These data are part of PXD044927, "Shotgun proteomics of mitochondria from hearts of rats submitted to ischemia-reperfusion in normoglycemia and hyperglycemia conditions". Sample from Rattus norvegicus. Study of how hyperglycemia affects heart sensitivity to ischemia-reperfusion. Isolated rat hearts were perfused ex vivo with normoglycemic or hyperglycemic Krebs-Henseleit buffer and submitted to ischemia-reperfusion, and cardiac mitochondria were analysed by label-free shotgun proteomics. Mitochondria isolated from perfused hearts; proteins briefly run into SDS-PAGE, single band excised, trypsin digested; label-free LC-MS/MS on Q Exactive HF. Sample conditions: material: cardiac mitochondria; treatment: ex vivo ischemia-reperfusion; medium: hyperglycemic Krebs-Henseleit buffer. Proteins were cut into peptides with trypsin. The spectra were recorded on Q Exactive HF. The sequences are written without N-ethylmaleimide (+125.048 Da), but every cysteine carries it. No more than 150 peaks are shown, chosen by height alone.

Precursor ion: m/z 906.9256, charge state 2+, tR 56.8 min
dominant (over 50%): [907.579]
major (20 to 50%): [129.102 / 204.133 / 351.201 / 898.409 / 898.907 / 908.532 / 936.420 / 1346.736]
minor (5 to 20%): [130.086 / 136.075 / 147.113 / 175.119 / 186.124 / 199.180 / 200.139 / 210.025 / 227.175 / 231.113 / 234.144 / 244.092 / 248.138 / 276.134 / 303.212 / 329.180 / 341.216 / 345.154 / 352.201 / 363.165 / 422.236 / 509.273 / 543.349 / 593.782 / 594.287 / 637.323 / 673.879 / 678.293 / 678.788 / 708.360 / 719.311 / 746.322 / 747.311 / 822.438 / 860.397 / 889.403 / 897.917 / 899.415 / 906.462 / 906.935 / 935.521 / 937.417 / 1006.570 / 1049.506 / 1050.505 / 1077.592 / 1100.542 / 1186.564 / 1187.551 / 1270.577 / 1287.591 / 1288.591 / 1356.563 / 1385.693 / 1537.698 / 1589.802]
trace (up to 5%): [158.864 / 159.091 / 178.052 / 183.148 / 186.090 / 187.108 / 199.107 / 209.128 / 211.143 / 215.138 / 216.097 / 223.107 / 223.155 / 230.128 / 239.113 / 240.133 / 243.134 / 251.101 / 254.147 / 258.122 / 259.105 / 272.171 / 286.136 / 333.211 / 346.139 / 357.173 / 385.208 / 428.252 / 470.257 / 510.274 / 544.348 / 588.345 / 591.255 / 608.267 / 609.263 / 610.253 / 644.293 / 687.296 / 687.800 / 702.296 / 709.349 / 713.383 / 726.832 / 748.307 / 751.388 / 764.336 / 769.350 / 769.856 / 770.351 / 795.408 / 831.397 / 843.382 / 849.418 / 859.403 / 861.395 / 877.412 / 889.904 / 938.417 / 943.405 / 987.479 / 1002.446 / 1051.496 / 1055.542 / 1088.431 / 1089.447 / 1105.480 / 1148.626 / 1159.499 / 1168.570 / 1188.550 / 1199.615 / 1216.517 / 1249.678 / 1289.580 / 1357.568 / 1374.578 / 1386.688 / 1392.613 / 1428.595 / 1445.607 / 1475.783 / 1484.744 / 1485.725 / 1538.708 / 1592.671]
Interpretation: QFSYTHICAGASAFGK
Reliability: 0.99
Error: +3.6 ppm
Explained intensity: 48%
Bonds covered: 13 of 15
From protein: Electron transfer flavoprotein subunit alpha, mitochondrial (Etfa, P13803)
Residues: 102-117
Peaks accounted for: 147.11 [y(1)] | 204.13 [y(2)] | 351.20 [y(3)] | 422.24 [y(4)] | 509.27 [y(5)] | 637.32 [y(7)] | 708.36 [y(8)] | 936.42 [y(9)] | 1049.51 [y(10)] | 1186.56 [y(11)] | 593.78 [y(11)++] | 1287.59 [y(12)] | 1537.70 [y(14)] | 769.35 [y(14)++] | 276.13 [b(2)] | 363.17 [b(3)] | 764.34 [b(6)] | 877.41 [b(7)] | 1105.48 [b(8)] | 129.10 [y(1)-H2O] | 130.09 [y(1)-NH3] | 186.12 [y(2)-H2O] | 187.11 [y(2)-NH3] | 1168.57 [y(11)-H2O] | 1270.58 [y(12)-NH3] | 258.12 [b(2)-H2O] | 259.11 [b(2)-NH3] | 345.15 [b(3)-H2O] | 346.14 [b(3)-NH3] | 609.26 [b(5)-H2O] | 610.25 [b(5)-NH3] | 746.32 [b(6)-H2O] | 747.31 [b(6)-NH3] | 859.40 [b(7)-H2O] | 860.40 [b(7)-NH3] | 1088.43 [b(8)-NH3] | 1159.50 [b(9)-NH3] | 1216.52 [b(10)-NH3] | 608.27 [b(10)-H2O++] | 1374.58 [b(12)-NH3] | 687.30 [b(12)-H2O++] | 687.80 [b(12)-NH3++] | 1445.61 [b(13)-NH3] | 1592.67 [b(14)-NH3] | 248.14 [a(2)] | 849.42 [a(7)] | 897.92 [p-H2O++] | 898.41 [p-NH3++] | 216.10 [int(GAS)] | 223.11 [int(SY-CO)] | 239.11 [int(TH)] | 251.10 [int(SY)] | 136.08 [immonium Y] | 352.20 [y(3) 13C] | 510.27 [y(5) 13C] | 594.29 [y(11)++ 13C] | 769.86 [y(14)++ 13C] | 770.35 [y(14)++ 13C2] | 861.40 [b(7)-NH3 13C] | 898.91 [p-NH3++ 13C] | 899.42 [p-NH3++ 13C2] | 937.42 [y(9) 13C] | 938.42 [y(9) 13C2] | 1050.51 [y(10) 13C] | 1288.59 [y(12) 13C] | 1538.71 [y(14) 13C]